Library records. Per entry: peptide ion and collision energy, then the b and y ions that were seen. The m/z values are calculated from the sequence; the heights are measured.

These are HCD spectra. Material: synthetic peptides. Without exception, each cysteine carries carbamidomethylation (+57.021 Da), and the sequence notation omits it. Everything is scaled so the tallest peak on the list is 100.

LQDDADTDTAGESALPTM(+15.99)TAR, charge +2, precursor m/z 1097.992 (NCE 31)
175.119:7 <y1>
242.150:22 <b2>
246.156:5 <y2>
347.204:8 <y3>
357.177:9 <b3>
472.204:8 <b4>
494.239:3 <y4>
543.241:4 <b5>
595.287:3 <y5>
658.268:8 <b6>
692.340:100 <y6>
759.316:3 <b7>
805.424:15 <y7>
874.342:4 <b8>
876.461:8 <y8>
963.493:20 <y9>
975.390:3 <b9>
1046.427:3 <b10>
1092.535:5 <y10>
1149.557:31 <y11>
1220.594:15 <y12>
1321.642:10 <y13>
1436.669:8 <y14>
1537.716:8 <y15>
1652.743:6 <y16>
1723.780:2 <y17>
1953.834:2 <y19>

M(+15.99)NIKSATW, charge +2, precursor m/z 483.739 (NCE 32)
205.097:100 <y1>
262.086:47 <b2>
306.145:31 <y2>
375.170:35 <b3>
590.297:8 <b5>
592.309:26 <y5>
661.334:13 <b6>
705.393:11 <y6>
762.381:14 <b7>
819.436:7 <y7>

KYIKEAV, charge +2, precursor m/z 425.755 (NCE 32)
118.086:65 <y1>
189.123:41 <y2>
292.166:14 <b2>
318.166:10 <y3>
331.697:10 <b5²⁺>
367.216:14 <b6²⁺>
405.250:52 <b3>
446.261:100 <y4>
533.345:10 <b4>
559.345:62 <y5>
662.387:7 <b5>
722.408:55 <y6>
733.424:14 <b6>

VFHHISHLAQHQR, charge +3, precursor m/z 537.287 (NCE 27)
175.119:11 <y1>
376.712:15 <y6²⁺>
384.203:27 <b3>
429.722:33 <b7²⁺>
440.236:7 <y3>
445.241:11 <y7²⁺>
486.264:11 <b8²⁺>
488.757:11 <y8²⁺>
521.783:18 <b9²⁺>
545.299:29 <y9²⁺>
568.295:13 <y4>
613.829:89 <y10²⁺>
639.332:49 <y5>
682.358:100 <y11²⁺>
752.416:11 <y6>
755.892:9 <y12²⁺>
976.507:7 <y8>

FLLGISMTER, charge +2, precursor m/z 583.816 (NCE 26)
175.119:2 <y1>
261.160:69 <b2>
368.687:3 <y6²⁺>
374.244:7 <b3>
405.209:5 <y3>
431.265:14 <b4>
453.739:17 <y8²⁺>
510.281:1 <y9²⁺>
536.250:8 <y4>
544.349:4 <b5>
623.282:57 <y5>
736.366:15 <y6>
793.387:83 <y7>
906.471:100 <y8>
1019.555:5 <y9>

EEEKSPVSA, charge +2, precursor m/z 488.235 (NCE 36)
177.087:100 <y2>
259.092:7 <b2>
373.208:7 <y4>
460.240:4 <y5>
516.230:4 <b4>
603.262:19 <b5>
700.315:3 <b6>
717.378:4 <y7>
799.383:4 <b7>

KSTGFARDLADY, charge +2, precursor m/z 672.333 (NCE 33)
182.081:18 <y1>
216.134:14 <b2>
297.108:21 <y2>
317.182:4 <b3>
368.145:2 <y3>
432.222:12 <b8²⁺>
488.764:10 <b9²⁺>
521.272:3 <b5>
524.283:17 <b10²⁺>
581.796:68 <b11²⁺>
752.357:6 <y6>
823.394:15 <y7>
863.437:7 <b8>
970.463:12 <y8>
976.521:5 <b9>
1027.484:37 <y9>
1047.558:11 <b10>
1128.532:63 <y10>
1162.585:10 <b11>
1215.564:100 <y11>